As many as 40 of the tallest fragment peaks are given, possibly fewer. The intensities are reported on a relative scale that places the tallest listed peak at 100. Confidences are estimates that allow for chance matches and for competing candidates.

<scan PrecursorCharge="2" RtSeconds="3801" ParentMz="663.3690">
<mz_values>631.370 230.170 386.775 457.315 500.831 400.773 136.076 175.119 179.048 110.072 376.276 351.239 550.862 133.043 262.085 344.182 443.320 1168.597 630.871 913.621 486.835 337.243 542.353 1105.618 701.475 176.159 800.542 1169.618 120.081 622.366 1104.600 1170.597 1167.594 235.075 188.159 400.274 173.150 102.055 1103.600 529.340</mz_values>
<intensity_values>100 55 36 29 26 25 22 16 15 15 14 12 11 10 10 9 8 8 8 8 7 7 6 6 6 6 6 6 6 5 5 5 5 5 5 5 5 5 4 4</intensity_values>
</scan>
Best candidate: (tmt)-K(tmt)NVLSM(ox)C(cam)
Confidence in the match: confident
Chemical formula: C50[13C]8H102N12[15N]2O16S2
Calculated mass: 1324.7249 Da
Precursor mass error: -1.1 ppm
Intensity explained: 49%
Cleavages seen: 5 of 6
Measured neutral mass: 1324.723 Da
Cleavage: one end was not made by the enzyme
Ions assigned: 179.048 = y1, 701.475 = b2, 800.542 = b3, 913.621 = b4, 457.315 = b4^2, 500.831 = b5^2, 262.085 = y2-CH4SO, 631.370 = p-CH4SO^2, 133.043 = immonium C(cam), 230.170 = whole tag

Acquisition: The sample was taken from Canis lupus familiaris. Conditions of this sample: material: cerebrospinal fluid. Digested with trypsin. The mass spectrometer used for acquisition was Q Exactive Plus.